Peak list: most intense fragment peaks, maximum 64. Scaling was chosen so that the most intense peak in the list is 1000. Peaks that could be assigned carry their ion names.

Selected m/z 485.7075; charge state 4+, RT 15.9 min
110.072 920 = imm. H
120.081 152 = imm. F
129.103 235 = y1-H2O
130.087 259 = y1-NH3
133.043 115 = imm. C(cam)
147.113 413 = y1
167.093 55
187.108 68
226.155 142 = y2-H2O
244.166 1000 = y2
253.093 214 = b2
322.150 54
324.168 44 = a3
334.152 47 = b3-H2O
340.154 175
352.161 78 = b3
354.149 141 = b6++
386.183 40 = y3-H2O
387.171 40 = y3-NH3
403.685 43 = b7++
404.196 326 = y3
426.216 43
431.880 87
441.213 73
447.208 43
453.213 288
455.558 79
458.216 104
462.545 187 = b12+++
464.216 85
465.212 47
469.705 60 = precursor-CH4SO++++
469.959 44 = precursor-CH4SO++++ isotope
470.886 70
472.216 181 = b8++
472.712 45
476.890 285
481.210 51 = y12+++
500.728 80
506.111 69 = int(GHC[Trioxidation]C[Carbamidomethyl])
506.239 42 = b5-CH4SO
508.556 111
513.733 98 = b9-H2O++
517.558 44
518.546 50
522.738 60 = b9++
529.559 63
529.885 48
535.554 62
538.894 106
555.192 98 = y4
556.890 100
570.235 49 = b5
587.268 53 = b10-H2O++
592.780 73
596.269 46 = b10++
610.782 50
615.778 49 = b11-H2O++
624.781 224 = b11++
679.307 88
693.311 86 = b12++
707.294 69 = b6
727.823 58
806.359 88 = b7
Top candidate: HDVM[Oxidation]AHVHTFGHC[Trioxidation]C[Carbamidomethyl]PK, fairly high, 90%
Share of listed intensity explained: 69% | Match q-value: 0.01 | Neutral mass: 1938.801 Da

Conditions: Sample: Homo sapiens. Proteins were cut into peptides with trypsin. Instrument: Q Exactive; fragmentation: HCD.